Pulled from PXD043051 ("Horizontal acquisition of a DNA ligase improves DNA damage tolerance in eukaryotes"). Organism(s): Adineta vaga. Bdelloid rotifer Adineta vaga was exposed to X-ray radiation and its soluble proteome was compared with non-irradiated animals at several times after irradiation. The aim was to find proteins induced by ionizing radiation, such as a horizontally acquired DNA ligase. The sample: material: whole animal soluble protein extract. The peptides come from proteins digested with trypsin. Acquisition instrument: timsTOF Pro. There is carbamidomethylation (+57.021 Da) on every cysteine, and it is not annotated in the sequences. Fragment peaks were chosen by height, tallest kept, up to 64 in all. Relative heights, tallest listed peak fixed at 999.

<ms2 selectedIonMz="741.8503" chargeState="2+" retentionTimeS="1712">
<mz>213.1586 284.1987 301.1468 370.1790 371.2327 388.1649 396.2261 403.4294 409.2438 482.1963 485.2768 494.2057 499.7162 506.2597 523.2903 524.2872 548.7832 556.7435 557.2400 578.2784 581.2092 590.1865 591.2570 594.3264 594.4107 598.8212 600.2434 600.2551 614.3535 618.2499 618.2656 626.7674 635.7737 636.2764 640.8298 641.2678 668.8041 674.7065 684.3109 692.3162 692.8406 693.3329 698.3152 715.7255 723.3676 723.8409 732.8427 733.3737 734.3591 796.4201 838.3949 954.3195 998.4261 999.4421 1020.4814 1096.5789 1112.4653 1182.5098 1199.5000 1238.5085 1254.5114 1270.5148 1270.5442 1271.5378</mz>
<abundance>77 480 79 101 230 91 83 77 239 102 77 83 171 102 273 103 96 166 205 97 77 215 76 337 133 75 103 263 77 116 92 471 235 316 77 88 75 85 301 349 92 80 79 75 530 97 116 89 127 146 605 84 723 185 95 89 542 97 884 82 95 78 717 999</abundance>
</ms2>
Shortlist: {"VLASNCDEANYVK": "very high, 99%"}
PTMs: only the fixed ones
Chemical formula: C62H99N17O23S
Theoretical neutral mass: 1481.6820 Da
Precursor mass error: +2.7 ppm
Matched intensity: 70%
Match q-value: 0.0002
Stretches of unproven order: Y11-K13
Peak assignments: {"y3": 409.2438, "y4": 523.2903, "y5": 594.3264, "y6": 723.3676, "y7": 838.3949, "y8": 998.4261, "y8++": 499.7162, "y9": 1112.4653, "y9++": 556.7435, "y10": 1199.5000, "y10++": 600.2551, "y11": 1270.5442, "y11++": 635.7737, "y12++": 692.3162, "b2": 213.1586, "b3": 284.1987, "b4": 371.2327, "b5": 485.2768, "y4-NH3": 506.2597, "y10-H2O++": 591.2570, "y11-H2O++": 626.7674, "parent-H2O++": 732.8427, "y9++ isotope": 557.2400, "y11++ isotope": 636.2764, "y11 isotope": 1271.5378}